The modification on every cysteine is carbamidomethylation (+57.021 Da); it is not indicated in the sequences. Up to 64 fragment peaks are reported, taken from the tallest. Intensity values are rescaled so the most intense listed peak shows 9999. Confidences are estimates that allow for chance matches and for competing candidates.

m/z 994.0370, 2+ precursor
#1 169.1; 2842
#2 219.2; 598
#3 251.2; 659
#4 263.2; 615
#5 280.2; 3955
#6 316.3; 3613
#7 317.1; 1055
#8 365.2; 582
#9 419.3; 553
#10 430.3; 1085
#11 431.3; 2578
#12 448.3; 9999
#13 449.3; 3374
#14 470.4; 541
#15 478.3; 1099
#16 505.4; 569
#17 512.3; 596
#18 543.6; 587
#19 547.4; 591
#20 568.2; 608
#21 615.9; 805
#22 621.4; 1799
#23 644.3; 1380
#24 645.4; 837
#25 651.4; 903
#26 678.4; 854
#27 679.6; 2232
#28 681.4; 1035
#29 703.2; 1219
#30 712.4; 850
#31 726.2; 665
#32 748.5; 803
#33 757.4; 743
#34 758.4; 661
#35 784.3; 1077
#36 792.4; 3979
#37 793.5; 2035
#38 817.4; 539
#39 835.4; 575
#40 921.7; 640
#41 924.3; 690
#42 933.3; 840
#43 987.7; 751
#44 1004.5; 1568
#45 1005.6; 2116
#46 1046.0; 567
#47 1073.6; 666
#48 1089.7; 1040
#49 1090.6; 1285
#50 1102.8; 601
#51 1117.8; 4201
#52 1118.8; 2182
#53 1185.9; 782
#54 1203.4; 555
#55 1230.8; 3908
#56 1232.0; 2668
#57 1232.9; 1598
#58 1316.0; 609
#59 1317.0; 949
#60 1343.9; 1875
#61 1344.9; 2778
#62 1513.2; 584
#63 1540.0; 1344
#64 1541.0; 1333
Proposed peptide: HIADLAGNPDLILPVPAFN (firm)
Molecular formula: C92H143N23O26 | Intensity explained: 58% | Bond coverage: 11 of 18 | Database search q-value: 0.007 | Observed mass: 1986.059 Da
Annotation:
280.2	y2
448.3	y4
547.4	y5
644.3	y6
757.4	y7
251.2	b2
621.4	b6
678.4	b7
792.4	b8
1004.5	b10
1117.8	b11
1230.8	b12
615.9	b12^2+
1343.9	b13
1540.0	b15
263.2	y2-17
430.3	y4-18
431.3	y4-17
419.3	b4-18
1089.7	a11
449.3	y4 isotope
793.5	b8 isotope
1118.8	b11 isotope
1232.0	b12 isotope
1541.0	b15 isotope

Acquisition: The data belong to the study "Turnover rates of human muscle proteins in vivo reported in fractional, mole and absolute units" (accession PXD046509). Source organism: Homo sapiens. Sample conditions: material: vastus lateralis muscle; clinical group: healthy, physically active; treatment: daily deuterium oxide (D2O) intake; time: day 8 of D2O intake. Proteolysis: trypsin. Which instrument and fragmentation? Q Exactive HF and HCD. Fragment tolerance: 0.5 m/z.